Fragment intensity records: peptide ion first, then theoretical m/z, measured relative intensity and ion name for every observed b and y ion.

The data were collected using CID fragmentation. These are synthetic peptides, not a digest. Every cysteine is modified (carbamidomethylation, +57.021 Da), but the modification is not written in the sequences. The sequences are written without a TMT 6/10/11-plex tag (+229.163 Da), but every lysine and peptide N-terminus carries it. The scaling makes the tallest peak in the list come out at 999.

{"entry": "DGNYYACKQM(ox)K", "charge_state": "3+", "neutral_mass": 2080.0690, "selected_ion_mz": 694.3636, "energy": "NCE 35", "peakList": [[345.197,500,"b1"],[376.276,281,"y1"],[402.219,94,"b2"],[504.817,94,"y4++"],[516.262,156,"b3"],[523.311,156,"y2"],[584.833,250,"y5++"],[620.351,343,"y6++"],[651.370,437,"y3"],[679.325,312,"b4"],[701.883,312,"y7++"],[715.861,718,"b8++"],[779.890,531,"b9++"],[783.415,94,"y8++"],[840.436,125,"y9++"],[842.388,281,"b5"],[853.408,219,"b10++"],[868.947,999,"y10++"],[913.425,250,"b6"],[1073.456,62,"b7"]]}

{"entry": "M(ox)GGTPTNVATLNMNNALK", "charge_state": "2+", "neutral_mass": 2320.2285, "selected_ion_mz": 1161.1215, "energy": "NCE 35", "peakList": [[376.276,375,"y1"],[489.360,125,"y2"],[560.397,125,"y3"],[592.296,375,"b4"],[674.440,125,"y4"],[788.483,250,"y5"],[904.440,125,"b7"],[919.523,375,"y6"],[1003.508,375,"b8"],[1033.566,999,"y7"],[1074.545,375,"b9"],[1146.650,250,"y8"],[1247.698,624,"y9"],[1288.677,125,"b11"],[1318.735,749,"y10"],[1402.720,250,"b12"],[1417.803,250,"y11"],[1531.846,125,"y12"],[1729.947,874,"y14"],[1945.037,125,"y17"],[1945.967,250,"b17"]]}

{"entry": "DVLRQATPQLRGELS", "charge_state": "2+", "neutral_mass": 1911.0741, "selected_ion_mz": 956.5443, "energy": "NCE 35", "peakList": [[345.197,40,"b1"],[444.266,20,"b2"],[557.350,20,"b3"],[561.299,10,"y5"],[619.856,20,"b9++"],[674.383,10,"y6"],[676.398,30,"b10++"],[678.373,30,"y12++"],[713.451,70,"b4"],[734.915,40,"y13++"],[754.449,170,"b11++"],[782.960,30,"b12++"],[784.449,999,"y14++"],[802.442,10,"y7"],[841.509,60,"b5"],[847.481,400,"b13++"],[899.495,100,"y8"],[904.023,160,"b14++"],[912.546,160,"b6"],[1000.542,30,"y9"],[1013.594,50,"b7"],[1071.579,60,"y10"],[1199.638,60,"y11"],[1238.705,20,"b9"],[1351.790,20,"b10"],[1567.891,10,"y14"]]}

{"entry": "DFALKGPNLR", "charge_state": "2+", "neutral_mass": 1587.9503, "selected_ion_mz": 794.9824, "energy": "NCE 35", "peakList": [[288.203,10,"y2"],[345.197,80,"b1"],[457.293,20,"y6++"],[492.266,40,"b2"],[499.299,30,"y4"],[513.835,30,"y7++"],[517.326,10,"b5++"],[549.353,20,"y8++"],[556.320,110,"y5"],[563.303,80,"b3"],[594.363,10,"b7++"],[622.887,999,"y9++"],[651.385,30,"b8++"],[676.387,50,"b4"],[707.927,70,"b9++"],[913.578,50,"y6"],[1026.662,50,"y7"],[1033.645,90,"b5"],[1090.666,40,"b6"],[1097.699,50,"y8"],[1244.768,90,"y9"],[1301.762,20,"b8"],[1414.846,70,"b9"]]}

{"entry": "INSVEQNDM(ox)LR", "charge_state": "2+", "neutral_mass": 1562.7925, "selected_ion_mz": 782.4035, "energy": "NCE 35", "peakList": [[288.203,23,"y2"],[343.254,267,"b1"],[435.238,546,"y3"],[457.297,163,"b2"],[544.329,151,"b3"],[550.265,35,"y4"],[643.398,349,"b4"],[664.308,93,"y5"],[772.440,383,"b5"],[792.367,174,"y6"],[900.499,128,"b6"],[921.409,151,"y7"],[1014.542,93,"b7"],[1020.478,58,"y8"],[1107.510,93,"y9"],[1129.569,999,"b8"],[1221.553,314,"y10"],[1276.604,58,"b9"],[1389.688,93,"b10"]]}

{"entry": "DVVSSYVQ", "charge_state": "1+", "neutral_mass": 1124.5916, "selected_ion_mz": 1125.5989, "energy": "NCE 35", "peakList": [[345.197,90,"b1"],[444.266,150,"b2"],[543.334,260,"b3"],[630.366,170,"b4"],[717.398,280,"b5"],[880.461,689,"b6"],[979.530,999,"b7"]]}

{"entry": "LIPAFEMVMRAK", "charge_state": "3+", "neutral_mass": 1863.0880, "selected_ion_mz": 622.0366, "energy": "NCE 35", "peakList": [[302.211,10,"y3++"],[343.254,360,"b1"],[367.731,20,"y4++"],[376.276,160,"y1"],[417.265,20,"y5++"],[447.313,160,"y2"],[456.338,330,"b2"],[482.785,500,"y6++"],[547.307,40,"y7++"],[553.391,30,"b3"],[603.414,110,"y3"],[624.428,40,"b4"],[656.359,290,"y9++"],[704.886,999,"y10++"],[709.398,60,"b10++"],[734.454,40,"y4"],[744.917,70,"b11++"],[761.428,360,"y11++"],[771.497,50,"b5"],[833.523,10,"y5"],[900.539,320,"b6"],[964.563,20,"y6"],[1031.580,40,"b7"],[1130.648,20,"b8"],[1240.674,10,"y8"],[1408.764,40,"y10"]]}

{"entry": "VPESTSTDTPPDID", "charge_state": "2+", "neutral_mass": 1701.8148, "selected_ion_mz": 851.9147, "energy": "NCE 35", "peakList": [[329.239,50,"b1"],[459.209,33,"y4"],[555.334,50,"b3"],[556.261,832,"y5"],[642.366,33,"b4"],[657.309,150,"y6"],[743.414,50,"b5"],[772.336,83,"y7"],[830.446,233,"b6"],[873.384,50,"y8"],[931.493,50,"b7"],[960.416,33,"y9"],[1046.520,183,"b8"],[1147.568,999,"b9"],[1148.495,433,"y11"],[1374.591,33,"y13"],[1456.700,33,"b12"]]}

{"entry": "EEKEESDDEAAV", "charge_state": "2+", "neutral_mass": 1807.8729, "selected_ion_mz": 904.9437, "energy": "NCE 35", "peakList": [[359.213,20,"b1"],[488.255,80,"b2"],[595.819,30,"b6++"],[653.332,519,"b7++"],[710.846,999,"b8++"],[775.367,689,"b9++"],[810.886,919,"b10++"],[845.513,20,"b3"],[846.404,909,"b11++"],[974.556,20,"b4"],[1103.599,20,"b5"],[1321.632,20,"y10"],[1450.675,10,"y11"]]}

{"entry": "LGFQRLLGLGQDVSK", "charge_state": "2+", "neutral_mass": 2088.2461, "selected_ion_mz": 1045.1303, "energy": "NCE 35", "peakList": [[343.254,30,"b1"],[376.276,140,"y1"],[400.276,20,"b2"],[463.308,170,"y2"],[547.344,60,"b3"],[562.376,659,"y3"],[614.392,20,"b9++"],[642.903,10,"b10++"],[675.403,40,"b4"],[677.403,80,"y4"],[706.932,30,"b11++"],[707.933,10,"y11++"],[764.446,440,"b12++"],[771.962,20,"y12++"],[805.462,30,"y5"],[813.980,40,"b13++"],[831.504,100,"b5"],[845.496,40,"y13++"],[857.496,50,"b14++"],[862.483,240,"y6"],[874.007,100,"y14++"],[944.588,80,"b6"],[975.567,70,"y7"],[1032.589,140,"y8"],[1057.672,120,"b7"],[1114.693,70,"b8"],[1145.673,110,"y9"],[1227.777,140,"b9"],[1258.757,130,"y10"],[1284.799,40,"b10"],[1412.858,90,"b11"],[1414.858,40,"y11"],[1527.885,999,"b12"],[1542.917,20,"y12"],[1626.953,120,"b13"],[1689.985,20,"y13"],[1713.985,100,"b14"],[1747.006,70,"y14"]]}